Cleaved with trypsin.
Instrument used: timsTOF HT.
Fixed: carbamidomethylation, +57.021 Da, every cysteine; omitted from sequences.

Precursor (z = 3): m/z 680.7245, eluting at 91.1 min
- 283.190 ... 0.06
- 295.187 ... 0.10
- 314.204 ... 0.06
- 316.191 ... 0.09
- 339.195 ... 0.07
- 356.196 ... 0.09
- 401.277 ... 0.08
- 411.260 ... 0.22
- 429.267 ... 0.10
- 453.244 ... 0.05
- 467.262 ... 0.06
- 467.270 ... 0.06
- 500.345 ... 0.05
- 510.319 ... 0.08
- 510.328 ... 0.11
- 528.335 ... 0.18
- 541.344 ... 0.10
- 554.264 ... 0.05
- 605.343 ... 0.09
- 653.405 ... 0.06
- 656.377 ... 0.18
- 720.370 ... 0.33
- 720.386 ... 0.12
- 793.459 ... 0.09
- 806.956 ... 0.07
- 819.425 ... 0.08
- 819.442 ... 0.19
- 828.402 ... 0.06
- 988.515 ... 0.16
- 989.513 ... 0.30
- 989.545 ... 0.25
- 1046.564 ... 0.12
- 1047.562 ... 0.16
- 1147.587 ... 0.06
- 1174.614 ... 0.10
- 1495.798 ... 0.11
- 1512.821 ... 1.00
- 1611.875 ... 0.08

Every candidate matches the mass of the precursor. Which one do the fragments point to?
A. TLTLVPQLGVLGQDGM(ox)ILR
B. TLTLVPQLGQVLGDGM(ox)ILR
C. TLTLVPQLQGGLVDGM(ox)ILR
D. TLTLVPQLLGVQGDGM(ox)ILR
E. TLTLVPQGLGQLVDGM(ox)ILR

Choice C, TLTLVPQLQGGLVDGM(ox)ILR.

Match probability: 0.99
Assigned peaks:
mz,ion
605.343,y5
720.370,y6
819.442,y7
989.545,y9
1046.564,y10
1174.614,y11
1512.821,y14
1611.875,y15
316.191,b3
429.267,b4
528.335,b5
541.344,y5-CH4SO
1495.798,y14-NH3
411.260,b4-H2O
510.328,b5-H2O
401.277,a4
500.345,a5
314.204,int. TLV
467.262,int. PQLQ